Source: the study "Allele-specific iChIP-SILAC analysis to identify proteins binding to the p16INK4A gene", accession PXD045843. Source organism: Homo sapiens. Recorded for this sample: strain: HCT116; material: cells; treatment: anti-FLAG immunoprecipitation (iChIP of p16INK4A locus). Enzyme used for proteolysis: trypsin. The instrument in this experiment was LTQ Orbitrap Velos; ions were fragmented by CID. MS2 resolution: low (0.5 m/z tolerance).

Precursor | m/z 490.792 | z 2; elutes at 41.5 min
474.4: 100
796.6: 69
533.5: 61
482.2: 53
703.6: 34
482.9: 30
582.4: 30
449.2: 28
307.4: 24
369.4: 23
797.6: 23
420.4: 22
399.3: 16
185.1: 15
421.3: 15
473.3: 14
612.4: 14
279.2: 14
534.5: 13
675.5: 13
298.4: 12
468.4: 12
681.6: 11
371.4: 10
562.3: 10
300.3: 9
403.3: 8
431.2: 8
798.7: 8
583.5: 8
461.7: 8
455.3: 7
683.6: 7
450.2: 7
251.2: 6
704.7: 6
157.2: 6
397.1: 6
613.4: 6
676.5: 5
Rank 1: ALDVNVALR[Label:13C(6)15N(4)] (0.99)
PTMs: a heavy SILAC label on R9; Cleavages seen: 7 of 8; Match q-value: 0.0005; Protein: Retinol-binding protein 1 (RBP1, P09455); Measured neutral mass: 979.569 Da; Order not shown by the fragments: L8-R9
Annotation: a2 (157.2) | y1 or b2 (185.1) | y2 (298.4) | b3 (300.3) | y3 (369.4) | b4 (399.3) | y8 2+ (455.3) | y4 (468.4) | precursor-H2O 2+ (482.2) | y5 (582.4) | y5 13C (583.5) | b6 (612.4) | b6 13C (613.4) | y6 (681.6) | b7 (683.6) | y7 (796.6) | y7 13C (797.6)